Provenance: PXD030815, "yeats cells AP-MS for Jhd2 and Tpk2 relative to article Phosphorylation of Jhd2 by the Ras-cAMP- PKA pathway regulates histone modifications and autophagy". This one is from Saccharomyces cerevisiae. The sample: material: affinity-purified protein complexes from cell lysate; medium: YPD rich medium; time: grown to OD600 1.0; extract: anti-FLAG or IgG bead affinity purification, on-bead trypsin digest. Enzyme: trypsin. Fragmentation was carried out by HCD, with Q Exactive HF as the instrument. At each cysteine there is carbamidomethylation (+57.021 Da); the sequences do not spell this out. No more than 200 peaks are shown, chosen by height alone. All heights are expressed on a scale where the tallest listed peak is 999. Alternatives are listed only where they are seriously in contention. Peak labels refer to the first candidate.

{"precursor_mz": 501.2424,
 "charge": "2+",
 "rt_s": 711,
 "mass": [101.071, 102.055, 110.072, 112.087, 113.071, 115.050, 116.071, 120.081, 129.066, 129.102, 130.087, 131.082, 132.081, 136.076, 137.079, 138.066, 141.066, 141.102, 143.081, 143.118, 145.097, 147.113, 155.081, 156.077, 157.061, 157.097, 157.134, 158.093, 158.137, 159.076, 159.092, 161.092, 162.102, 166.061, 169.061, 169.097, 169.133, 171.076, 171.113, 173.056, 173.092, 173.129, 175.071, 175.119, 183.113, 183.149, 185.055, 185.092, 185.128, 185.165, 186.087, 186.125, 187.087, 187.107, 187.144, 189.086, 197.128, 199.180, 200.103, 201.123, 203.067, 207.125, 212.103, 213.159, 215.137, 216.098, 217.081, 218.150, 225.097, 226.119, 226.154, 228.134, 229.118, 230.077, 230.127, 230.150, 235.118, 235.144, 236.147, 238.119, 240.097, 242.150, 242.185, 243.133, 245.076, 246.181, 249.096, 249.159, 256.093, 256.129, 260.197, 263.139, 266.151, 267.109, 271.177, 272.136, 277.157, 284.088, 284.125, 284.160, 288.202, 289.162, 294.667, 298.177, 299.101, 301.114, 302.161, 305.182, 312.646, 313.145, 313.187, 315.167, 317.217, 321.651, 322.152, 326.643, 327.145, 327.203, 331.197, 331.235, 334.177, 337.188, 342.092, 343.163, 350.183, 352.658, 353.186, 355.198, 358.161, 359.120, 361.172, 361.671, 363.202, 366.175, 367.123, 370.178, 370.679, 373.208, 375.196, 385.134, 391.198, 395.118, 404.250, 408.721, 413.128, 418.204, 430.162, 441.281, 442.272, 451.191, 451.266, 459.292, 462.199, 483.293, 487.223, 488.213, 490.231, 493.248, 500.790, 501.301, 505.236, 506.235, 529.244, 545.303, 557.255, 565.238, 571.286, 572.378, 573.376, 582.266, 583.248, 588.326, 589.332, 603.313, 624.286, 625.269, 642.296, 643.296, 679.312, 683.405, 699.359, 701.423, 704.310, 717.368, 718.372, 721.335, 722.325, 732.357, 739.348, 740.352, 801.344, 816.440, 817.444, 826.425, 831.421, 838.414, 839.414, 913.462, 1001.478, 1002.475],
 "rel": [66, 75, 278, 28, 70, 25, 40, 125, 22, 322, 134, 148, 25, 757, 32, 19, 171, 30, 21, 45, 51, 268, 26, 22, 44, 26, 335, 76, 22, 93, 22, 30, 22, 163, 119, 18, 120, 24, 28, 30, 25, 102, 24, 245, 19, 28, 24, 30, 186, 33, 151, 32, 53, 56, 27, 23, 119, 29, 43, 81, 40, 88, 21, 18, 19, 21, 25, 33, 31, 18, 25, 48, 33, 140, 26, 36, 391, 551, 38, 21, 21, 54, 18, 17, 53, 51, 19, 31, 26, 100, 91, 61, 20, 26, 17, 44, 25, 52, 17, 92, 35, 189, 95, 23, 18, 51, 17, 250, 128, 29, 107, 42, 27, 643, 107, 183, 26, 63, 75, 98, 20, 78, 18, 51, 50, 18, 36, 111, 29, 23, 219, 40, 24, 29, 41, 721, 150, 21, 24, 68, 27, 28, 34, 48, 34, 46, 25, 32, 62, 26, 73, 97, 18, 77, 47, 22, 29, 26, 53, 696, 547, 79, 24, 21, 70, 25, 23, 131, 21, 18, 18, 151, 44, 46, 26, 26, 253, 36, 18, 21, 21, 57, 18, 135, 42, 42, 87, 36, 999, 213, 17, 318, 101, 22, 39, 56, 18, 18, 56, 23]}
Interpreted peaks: 175.12 [y1] | 289.16 [y2] | 418.20 [y3] | 505.24 [y4] | 642.30 [y5] | 321.65 [y5^2] | 739.35 [y6] | 370.18 [y6^2] | 838.41 [y7] | 263.14 [b2] | 158.09 [y1-NH3] | 272.14 [y2-NH3] | 487.22 [y4-H2O] | 488.21 [y4-NH3] | 624.29 [y5-H2O] | 625.27 [y5-NH3] | 312.65 [y5-H2O^2] | 721.34 [y6-H2O] | 722.33 [y6-NH3] | 361.17 [y6-H2O^2] | 235.14 [a2] | 1001.48 [p] | 169.13 [int. VP-CO] | 189.09 [int. SE-CO] | 197.13 [int. VP] | 207.13 [int. PH-CO] | 217.08 [int. SE] | 225.10 [int. HS] | 235.12 [int. PH] | 322.15 [int. PHS] | 451.19 [int. PHSE] | 565.24 [int. PHSEN] | 102.06 [imm E] | 110.07 [imm H] | 112.09 [imm R-NH3] | 136.08 [imm Y] | 137.08 [imm Y 13C] | 236.15 [a2 13C] | 313.15 [y5-H2O^2 13C] | 361.67 [y6-H2O^2 13C] | 370.68 [y6^2 13C] | 506.24 [y4 13C] | 643.30 [y5 13C] | 740.35 [y6 13C] | 839.41 [y7 13C] | 1002.48 [p 13C]
Suggested sequence: YVPHSENR
Probability: 99%
Precursor error: -2.4 ppm; Explained intensity: 46%; Cleavages seen: 7 of 7; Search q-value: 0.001; Species: Saccharomyces cerevisiae; Neutral mass: 1000.470 Da; Specificity: one end was not made by the enzyme